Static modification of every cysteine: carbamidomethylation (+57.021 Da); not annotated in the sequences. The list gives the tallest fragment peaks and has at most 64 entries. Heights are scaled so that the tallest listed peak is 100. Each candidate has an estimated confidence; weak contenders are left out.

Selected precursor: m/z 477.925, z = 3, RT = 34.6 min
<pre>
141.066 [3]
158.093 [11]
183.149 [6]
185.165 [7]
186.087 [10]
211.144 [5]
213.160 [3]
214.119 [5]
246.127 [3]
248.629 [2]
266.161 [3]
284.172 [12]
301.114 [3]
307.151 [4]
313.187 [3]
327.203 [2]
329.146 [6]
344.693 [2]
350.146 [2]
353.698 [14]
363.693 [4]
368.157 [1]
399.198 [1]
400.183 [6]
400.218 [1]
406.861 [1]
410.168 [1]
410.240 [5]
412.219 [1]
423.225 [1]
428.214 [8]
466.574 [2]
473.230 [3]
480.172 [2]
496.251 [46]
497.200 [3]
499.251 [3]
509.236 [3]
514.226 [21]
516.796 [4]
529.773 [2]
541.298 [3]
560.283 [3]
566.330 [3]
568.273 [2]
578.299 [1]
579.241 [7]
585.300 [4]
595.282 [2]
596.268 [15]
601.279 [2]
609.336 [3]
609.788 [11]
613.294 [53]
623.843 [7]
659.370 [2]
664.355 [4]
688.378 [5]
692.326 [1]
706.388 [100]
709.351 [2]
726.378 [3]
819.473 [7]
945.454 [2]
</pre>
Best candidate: NADVNVLPIPDHK (very high, 99%)
Calculated monoisotopic mass: 1430.7518 Da
Intensity explained: 85%
Bond coverage: 10 of 12
Precursor neutral mass: 1430.753 Da
Order not fixed by the main ion series: N1-A2, H12-K13
Marked peaks:
<pre>
141.066 [3] ?
158.093 [11] a2
183.149 [6] int. LP-28
185.165 [7] int. VL-28
186.087 [10] b2
211.144 [5] int. LP
213.160 [3] int. VL
214.119 [5] int. VN
246.127 [3] ?
248.629 [2] y4^2
266.161 [3] y2-18
284.172 [12] y2
301.114 [3] b3
307.151 [4] ?
313.187 [3] int. VNV
327.203 [2] int. NVL
329.146 [6] int. DVN
344.693 [2] y6-18^2
350.146 [2] int. PDH
353.698 [14] y6^2
363.693 [4] ?
368.157 [1] ?
399.198 [1] y3
400.183 [6] b4
400.218 [1] ?
406.861 [1] ?
410.168 [1] ?
410.240 [5] y7^2
412.219 [1] ?
423.225 [1] int. PIPD
428.214 [8] int. DVNV
466.574 [2] ?
473.230 [3] ?
480.172 [2] ?
496.251 [46] y4
497.200 [3] b5-17
499.251 [3] ?
509.236 [3] ?
514.226 [21] b5
516.796 [4] y9^2
529.773 [2] ?
541.298 [3] ?
560.283 [3] int. PIPDH
566.330 [3] y10^2
568.273 [2] ?
578.299 [1] ?
579.241 [7] ?
585.300 [4] a6
595.282 [2] b6-18
596.268 [15] b6-17
601.279 [2] ?
609.336 [3] y5
609.788 [11] ?
613.294 [53] b6
623.843 [7] y11^2
659.370 [2] ?
664.355 [4] ?
688.378 [5] y6-18
692.326 [1] ?
706.388 [100] y6
709.351 [2] b7-17
726.378 [3] b7
819.473 [7] y7
945.454 [2] ?
</pre>

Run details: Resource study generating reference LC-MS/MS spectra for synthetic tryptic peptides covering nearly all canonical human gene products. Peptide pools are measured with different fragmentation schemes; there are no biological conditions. The sample: run type: standard. The peptide ions were fragmented by HCD. Sample: chemically synthesised peptides.